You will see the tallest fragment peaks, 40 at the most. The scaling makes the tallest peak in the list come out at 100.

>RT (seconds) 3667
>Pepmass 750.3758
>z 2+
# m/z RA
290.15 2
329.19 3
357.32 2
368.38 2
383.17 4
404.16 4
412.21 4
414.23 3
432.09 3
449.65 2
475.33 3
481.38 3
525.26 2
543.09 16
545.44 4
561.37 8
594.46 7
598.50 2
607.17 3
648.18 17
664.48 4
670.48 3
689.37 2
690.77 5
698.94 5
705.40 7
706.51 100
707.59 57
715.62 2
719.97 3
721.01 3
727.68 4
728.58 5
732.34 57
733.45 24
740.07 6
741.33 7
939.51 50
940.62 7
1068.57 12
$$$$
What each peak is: y5 = 545.44; y9 = 939.51; y10 +E = 1068.57; y13++ +AGM = 664.48; b5 = 432.09; b6 +E = 561.37; y7-NH3 = 728.58; b5-H2O = 414.23; b6-H2O = 543.09; a5 = 404.16; y9 iso1 = 940.62
Top candidate: ATAGMEPPSLFGSTK(+6.02)
Match confidence: toss-up, 55%
Competing matches: none found

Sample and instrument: Origin (species): Mus musculus. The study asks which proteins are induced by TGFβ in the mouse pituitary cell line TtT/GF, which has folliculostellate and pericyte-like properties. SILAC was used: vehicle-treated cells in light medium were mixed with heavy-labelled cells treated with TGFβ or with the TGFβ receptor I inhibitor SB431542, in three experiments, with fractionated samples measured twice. Proteins were proteolysed with trypsin. The peptides were measured on LTQ Orbitrap. Fragment m/z values are accurate only to about 0.5.